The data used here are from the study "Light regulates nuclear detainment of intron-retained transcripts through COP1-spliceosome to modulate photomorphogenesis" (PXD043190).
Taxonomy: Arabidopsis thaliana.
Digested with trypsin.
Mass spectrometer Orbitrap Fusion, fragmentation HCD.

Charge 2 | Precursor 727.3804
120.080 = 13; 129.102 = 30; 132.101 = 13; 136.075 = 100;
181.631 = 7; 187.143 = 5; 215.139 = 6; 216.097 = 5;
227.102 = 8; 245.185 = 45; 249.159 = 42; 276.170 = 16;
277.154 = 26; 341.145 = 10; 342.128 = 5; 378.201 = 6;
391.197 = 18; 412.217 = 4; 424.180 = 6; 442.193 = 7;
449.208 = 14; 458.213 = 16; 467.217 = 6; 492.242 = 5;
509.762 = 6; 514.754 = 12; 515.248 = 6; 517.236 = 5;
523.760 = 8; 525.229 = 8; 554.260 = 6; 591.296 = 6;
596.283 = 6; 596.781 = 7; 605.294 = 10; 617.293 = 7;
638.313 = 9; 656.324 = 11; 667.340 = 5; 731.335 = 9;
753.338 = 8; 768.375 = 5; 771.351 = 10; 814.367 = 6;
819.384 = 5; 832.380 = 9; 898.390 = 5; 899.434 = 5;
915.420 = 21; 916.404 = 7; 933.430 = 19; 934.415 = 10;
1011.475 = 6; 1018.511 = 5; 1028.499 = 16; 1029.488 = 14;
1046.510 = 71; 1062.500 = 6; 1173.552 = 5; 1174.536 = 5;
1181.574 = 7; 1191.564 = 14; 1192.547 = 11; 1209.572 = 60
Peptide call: FKDPENTTLYIL, very strong
Molecular formula: C68H104N14O21
Precursor mass error: -2.6 ppm
Share of listed intensity explained: 79%
Cleavages seen: 9 of 11
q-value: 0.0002
Residues the ladder does not order: F1-K2, P4-E5
Fragment assignments: imm F at 120.080, y1 at 132.101, imm Y at 136.075, int. TL-CO at 187.143, int. TL at 215.139, int. NT at 216.097, int. PE at 227.102, y2 at 245.185, int. LY-CO at 249.159, b2 at 276.170, int. LY at 277.154, int. PEN at 341.145, int. DPE at 342.128, int. TLY at 378.201, b3 at 391.197, int. PENT at 442.193, b8-H2O(2+) at 458.213, b8(2+) at 467.217, b9-H2O(2+) at 514.754, b9-NH3(2+) at 515.248, b9(2+) at 523.760, b10-H2O(2+) at 596.283, b10-NH3(2+) at 596.781, b10(2+) at 605.294, b5 at 617.293, int. PENTTL at 656.324, b6 at 731.335, b7-H2O at 814.367, b7 at 832.380, b8-H2O at 915.420, b8-NH3 at 916.404, b8 at 933.430, a9 at 1018.511, b9-H2O at 1028.499, b9-NH3 at 1029.488, b9 at 1046.510, a10 at 1181.574, b10-H2O at 1191.564, b10-NH3 at 1192.547, b10 at 1209.572